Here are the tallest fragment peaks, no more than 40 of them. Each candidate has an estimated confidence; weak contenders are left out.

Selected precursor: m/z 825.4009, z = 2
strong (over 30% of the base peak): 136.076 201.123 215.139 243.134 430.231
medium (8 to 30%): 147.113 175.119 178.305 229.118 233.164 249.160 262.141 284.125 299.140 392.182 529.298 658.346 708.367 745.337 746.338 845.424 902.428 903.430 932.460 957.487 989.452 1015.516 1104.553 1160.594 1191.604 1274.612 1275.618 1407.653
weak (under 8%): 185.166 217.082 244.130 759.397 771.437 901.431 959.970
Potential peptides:
1. IETDSFGELQ(+0.98)VPADK (0.99)
Precursor error: +2.5 ppm; Backbone bonds with an ion: 10 of 14; Residues whose order the peaks leave open: I1-E2, T3-D4, G7-E8, P12-A13
Fragment annotation:
147.113	y1
262.141	y2
430.231	y4
529.298	y5
658.346	y6
771.437	y7
957.487	y9
1104.553	y10
1191.604	y11
1407.653	y13
243.134	b2
244.130	y2-18
215.139	a2
201.123	int Q(+0.98)V-28
217.082	int TD
229.118	int Q(+0.98)V
284.125	int PAD

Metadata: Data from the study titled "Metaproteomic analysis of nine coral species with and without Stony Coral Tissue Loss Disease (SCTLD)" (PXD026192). Sample details: organism: Pseudodiploria clivosa; material: coral nubbin (tissue with skeleton). The sample was digested using trypsin. Note that the instrument was Orbitrap Fusion Lumos.